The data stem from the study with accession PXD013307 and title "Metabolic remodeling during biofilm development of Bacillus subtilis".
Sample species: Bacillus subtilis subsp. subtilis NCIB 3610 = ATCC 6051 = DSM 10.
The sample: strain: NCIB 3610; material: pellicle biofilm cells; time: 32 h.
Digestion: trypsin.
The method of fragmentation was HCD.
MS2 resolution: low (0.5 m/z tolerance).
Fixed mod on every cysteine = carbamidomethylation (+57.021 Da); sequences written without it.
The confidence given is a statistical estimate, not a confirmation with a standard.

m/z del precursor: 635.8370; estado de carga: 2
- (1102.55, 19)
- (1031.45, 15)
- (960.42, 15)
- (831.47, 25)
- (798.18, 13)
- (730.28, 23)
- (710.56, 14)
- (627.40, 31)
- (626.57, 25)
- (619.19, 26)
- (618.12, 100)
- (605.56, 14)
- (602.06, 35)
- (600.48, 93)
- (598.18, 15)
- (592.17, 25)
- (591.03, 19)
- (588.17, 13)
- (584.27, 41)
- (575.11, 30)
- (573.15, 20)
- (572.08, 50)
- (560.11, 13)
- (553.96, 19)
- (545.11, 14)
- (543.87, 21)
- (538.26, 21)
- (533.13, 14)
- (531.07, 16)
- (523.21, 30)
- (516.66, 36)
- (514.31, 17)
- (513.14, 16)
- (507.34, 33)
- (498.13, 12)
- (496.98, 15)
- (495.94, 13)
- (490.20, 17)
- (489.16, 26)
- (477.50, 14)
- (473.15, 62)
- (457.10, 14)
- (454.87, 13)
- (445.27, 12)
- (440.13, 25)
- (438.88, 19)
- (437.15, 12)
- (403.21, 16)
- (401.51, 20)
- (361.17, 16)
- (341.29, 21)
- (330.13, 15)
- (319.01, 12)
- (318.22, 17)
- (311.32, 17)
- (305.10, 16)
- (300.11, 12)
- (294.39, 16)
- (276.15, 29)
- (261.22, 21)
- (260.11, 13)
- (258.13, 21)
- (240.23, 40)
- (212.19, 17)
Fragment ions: {"y4": 473.15, "y5": 602.06, "y6": 730.28, "y7": 831.47, "y8": 960.42, "y9": 1031.45, "y9++": 516.66, "y10": 1102.55, "y11++": 600.48, "b3": 240.23, "b5": 440.13, "b8": 798.18, "y5-H2O": 584.27, "b6-H2O": 523.21, "a3": 212.19}
Suggested sequence: APAAETKEPQTK (firm)
Modifications: none
Molecular formula: C54H91N15O20
Precursor error: +2.3 ppm
Intensity explained: 33%
Bond coverage: 8 of 11
Protein: Stage VI sporulation protein D (spoVID, P37963)
Location: 489-500
Organism: Bacillus subtilis
Measured neutral mass: 1269.659 Da
Termini: one end was not made by the enzyme
Order not shown by the fragments: P9-K12